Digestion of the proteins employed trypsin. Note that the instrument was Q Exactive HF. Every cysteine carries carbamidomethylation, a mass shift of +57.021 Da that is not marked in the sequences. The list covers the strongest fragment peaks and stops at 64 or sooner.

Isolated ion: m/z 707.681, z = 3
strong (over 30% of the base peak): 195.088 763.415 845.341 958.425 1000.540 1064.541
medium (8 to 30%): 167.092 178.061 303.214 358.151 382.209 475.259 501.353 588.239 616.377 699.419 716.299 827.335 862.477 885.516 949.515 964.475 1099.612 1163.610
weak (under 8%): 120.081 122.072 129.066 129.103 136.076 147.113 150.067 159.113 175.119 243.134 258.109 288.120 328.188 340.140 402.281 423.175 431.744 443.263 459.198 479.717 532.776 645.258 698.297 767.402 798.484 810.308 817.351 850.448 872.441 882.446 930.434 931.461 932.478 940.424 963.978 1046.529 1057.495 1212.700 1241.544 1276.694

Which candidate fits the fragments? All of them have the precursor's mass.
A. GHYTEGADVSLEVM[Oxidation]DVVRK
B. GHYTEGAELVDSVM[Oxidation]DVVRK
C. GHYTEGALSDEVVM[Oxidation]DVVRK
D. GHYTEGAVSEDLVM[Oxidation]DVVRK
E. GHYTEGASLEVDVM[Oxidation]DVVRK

GHYTEGAELVDSVM[Oxidation]DVVRK, candidate B.

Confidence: 99%
Peak annotations: internal GA 129.066, y1-H2O 129.103, imm(Y) 136.076, y1 147.113, a2 167.092, b2 195.088, internal EL 243.134, internal EGA 258.109, internal TEG 288.120, y2 303.214, internal LVD 328.188, b3-H2O 340.140, b3 358.151, y6++ 382.209, y3 402.281, b8++ 423.175, y7++ 431.744, y8-CH4SO++ 443.263, b4 459.198, y8++ 475.259, b9++ 479.717, y4 501.353, y9++ 532.776, b5 588.239, y5 616.377, b6 645.258, b7-H2O 698.297, y6-CH4SO 699.419, b7 716.299, y6 763.415, y14++ 767.402, y7-CH4SO 798.484, a8 817.351, b8-H2O 827.335, b8 845.341, y16-CH4SO++ 850.448, y7 862.477, y16++ 882.446, y8-CH4SO 885.516, a9 930.434, y8-NH3 932.478, b9-H2O 940.424, y8 949.515, b9 958.425, y17++ 963.978, y17++ M+1 964.475, y9-CH4SO 1000.540, y9-H2O 1046.529, b10 1057.495, y9 1064.541, y10-CH4SO 1099.612, y10 1163.610, y11-CH4SO 1212.700, b12-H2O 1241.544, y11 1276.694